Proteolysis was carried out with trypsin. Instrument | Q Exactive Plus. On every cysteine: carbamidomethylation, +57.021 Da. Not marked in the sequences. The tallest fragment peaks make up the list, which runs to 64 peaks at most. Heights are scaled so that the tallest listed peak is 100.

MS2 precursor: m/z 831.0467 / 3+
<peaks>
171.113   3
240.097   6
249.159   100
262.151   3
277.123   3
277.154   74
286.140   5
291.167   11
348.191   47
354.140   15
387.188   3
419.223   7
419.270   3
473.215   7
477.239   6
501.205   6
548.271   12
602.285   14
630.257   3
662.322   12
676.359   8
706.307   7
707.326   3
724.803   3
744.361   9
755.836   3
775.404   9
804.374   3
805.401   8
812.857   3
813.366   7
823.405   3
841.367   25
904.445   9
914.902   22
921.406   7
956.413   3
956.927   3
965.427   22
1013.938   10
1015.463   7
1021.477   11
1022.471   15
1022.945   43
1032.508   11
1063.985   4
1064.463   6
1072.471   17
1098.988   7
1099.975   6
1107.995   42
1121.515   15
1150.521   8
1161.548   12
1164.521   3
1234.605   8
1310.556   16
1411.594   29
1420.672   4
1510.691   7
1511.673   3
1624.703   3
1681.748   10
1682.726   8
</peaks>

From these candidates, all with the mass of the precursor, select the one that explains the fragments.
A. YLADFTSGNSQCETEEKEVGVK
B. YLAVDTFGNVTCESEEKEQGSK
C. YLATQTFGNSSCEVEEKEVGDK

Which one? B, YLAVDTFGNVTCESEEKEQGSK. Match counts for b and y ions: 5 for A, 24 for B and 7 for C.

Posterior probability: 99%
Peak identities:
m/z 291.167: y3
m/z 419.223: y4
m/z 548.271: y5
m/z 676.359: y6
m/z 805.401: y7
m/z 1021.477: y9
m/z 1150.521: y10
m/z 1310.556: y11
m/z 1411.594: y12
m/z 706.307: y12²⁺
m/z 1510.691: y13
m/z 755.836: y13²⁺
m/z 1624.703: y14
m/z 812.857: y14²⁺
m/z 1681.748: y15
m/z 841.367: y15²⁺
m/z 914.902: y16²⁺
m/z 965.427: y17²⁺
m/z 1022.945: y18²⁺
m/z 1072.471: y19²⁺
m/z 1107.995: y20²⁺
m/z 1164.521: y21²⁺
m/z 277.154: b2
m/z 348.191: b3
m/z 956.413: y17-H2O²⁺
m/z 956.927: y17-NH3²⁺
m/z 1013.938: y18-H2O²⁺
m/z 1098.988: y20-H2O²⁺
m/z 249.159: a2
m/z 171.113: int. AV
m/z 286.140: int. AVD
m/z 387.188: int. EEK
m/z 813.366: y14²⁺ iso1